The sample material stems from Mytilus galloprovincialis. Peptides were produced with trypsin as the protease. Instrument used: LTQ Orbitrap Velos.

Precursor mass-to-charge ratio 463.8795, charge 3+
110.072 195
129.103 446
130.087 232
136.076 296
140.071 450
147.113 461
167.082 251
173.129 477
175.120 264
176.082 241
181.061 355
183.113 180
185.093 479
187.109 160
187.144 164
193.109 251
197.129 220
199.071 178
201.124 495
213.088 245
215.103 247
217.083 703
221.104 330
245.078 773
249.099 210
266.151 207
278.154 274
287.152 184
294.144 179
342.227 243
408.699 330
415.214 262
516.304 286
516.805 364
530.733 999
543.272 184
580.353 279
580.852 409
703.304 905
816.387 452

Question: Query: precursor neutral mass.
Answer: 1388.617 Da, obtained as 3 × (m/z − 1.00728).

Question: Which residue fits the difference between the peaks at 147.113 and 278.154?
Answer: The interval measures 131.041 and matches methionine (M), residue mass 131.040.

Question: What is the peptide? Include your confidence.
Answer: ETVDELC(cam)QHMK
Confidence: firm, 99%

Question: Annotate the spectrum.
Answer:
530.733  y8²⁺
703.304  y5
147.113  y1
816.387  y6
129.103  y1-H2O
408.699  y6²⁺
278.154  y2
415.214  y3
213.088  b2-H2O
130.087  y1-NH3
110.072  imm(H)
543.272  y4

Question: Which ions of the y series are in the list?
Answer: y1, y2, y3, y4, y5, y6 and y8.